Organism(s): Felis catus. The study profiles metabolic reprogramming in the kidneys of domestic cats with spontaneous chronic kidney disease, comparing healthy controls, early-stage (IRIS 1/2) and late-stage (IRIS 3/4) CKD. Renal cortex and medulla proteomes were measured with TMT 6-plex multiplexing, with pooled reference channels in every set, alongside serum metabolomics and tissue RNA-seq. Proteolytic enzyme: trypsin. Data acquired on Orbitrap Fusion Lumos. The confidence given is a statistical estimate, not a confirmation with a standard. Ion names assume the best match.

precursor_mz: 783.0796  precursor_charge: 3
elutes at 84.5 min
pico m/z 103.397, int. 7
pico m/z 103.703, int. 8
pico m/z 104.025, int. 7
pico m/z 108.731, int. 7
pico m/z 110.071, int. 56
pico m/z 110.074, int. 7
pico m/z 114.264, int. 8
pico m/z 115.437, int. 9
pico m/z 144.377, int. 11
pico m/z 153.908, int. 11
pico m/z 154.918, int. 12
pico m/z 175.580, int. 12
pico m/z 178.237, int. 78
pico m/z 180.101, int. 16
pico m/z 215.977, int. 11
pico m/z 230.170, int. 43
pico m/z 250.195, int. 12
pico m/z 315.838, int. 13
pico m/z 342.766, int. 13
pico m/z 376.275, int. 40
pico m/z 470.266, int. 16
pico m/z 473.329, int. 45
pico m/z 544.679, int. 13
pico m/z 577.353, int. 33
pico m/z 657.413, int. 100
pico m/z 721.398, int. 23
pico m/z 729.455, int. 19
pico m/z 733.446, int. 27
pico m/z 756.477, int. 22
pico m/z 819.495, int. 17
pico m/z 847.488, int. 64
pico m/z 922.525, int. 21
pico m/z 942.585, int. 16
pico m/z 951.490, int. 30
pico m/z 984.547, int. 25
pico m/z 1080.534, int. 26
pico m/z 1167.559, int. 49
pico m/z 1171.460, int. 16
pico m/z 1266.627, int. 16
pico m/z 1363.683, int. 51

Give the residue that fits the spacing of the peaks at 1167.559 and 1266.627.
The difference is 99.068, which corresponds to valine (V), residue mass 99.068.

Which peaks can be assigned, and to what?
847.488,b6+
110.071,immonium H
1363.683,y12+
1167.559,y10+
230.170,intact tag
577.353,b3+
951.490,y8+
733.446,b5+
1080.534,y9+
984.547,b7+
721.398,y6+
819.495,a6+
1266.627,y11+
470.266,y4-NH3+

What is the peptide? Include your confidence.
[TMT6plex]-TVFVGNHPVSETEAYIAQR, probability 0.99

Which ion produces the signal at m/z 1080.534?
The annotation at m/z 1080.534 is y9+, which stands for the last 9 residues (ETEAYIAQR), charge 1+.

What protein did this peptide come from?
Phospholipid-transporting ATPase (ATP11C, A0ABI7WJZ1), residues 21 to 39.

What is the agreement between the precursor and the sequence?
Against the calculated m/z of 783.0796, the error is -0.1 ppm.

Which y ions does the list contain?
y6, y8, y9, y10, y11 and y12.